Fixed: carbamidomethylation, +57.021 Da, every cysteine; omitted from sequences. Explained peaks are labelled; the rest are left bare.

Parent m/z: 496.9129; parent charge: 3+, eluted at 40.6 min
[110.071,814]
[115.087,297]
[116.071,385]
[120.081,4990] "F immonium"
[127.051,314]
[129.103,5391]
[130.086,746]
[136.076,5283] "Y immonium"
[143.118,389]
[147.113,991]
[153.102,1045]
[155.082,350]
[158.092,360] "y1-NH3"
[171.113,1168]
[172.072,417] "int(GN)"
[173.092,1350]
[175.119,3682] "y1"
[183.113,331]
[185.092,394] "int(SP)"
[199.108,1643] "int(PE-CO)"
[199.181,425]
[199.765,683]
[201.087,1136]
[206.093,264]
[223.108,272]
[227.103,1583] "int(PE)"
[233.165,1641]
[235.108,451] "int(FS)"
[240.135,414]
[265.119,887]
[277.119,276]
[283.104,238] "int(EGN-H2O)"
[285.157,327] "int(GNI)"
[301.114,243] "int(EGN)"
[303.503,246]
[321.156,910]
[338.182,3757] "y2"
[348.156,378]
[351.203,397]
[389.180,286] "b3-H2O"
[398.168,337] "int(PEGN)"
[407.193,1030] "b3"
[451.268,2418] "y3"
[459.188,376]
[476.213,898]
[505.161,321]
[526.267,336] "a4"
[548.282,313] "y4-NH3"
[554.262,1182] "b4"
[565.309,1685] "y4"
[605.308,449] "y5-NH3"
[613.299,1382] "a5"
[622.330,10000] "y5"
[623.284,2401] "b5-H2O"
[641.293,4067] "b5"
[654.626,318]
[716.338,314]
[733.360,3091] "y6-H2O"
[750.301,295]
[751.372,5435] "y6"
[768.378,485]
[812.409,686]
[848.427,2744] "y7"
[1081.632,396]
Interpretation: KYDFSPEGNIYR
Confidence: 90%
Other candidates: none found
Elemental formula: C68H97N17O21
Protein: Titin (A0A5K4F423)

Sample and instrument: Sample organism: Schistosoma mansoni. Adult worms perfused from mice at 45 days, fixed in RNAlater, microdissected; sonicated, RapiGest denaturation, reduction/alkylation, trypsin digestion; nano-LC-MS/MS DDA on Q Exactive HF, Orbitrap Fusion (CID/HCD) or Q Exactive (geLC). Sample details: material: esophageal fragment; time: adult, 45 days after mouse infection. The digest was prepared with trypsin.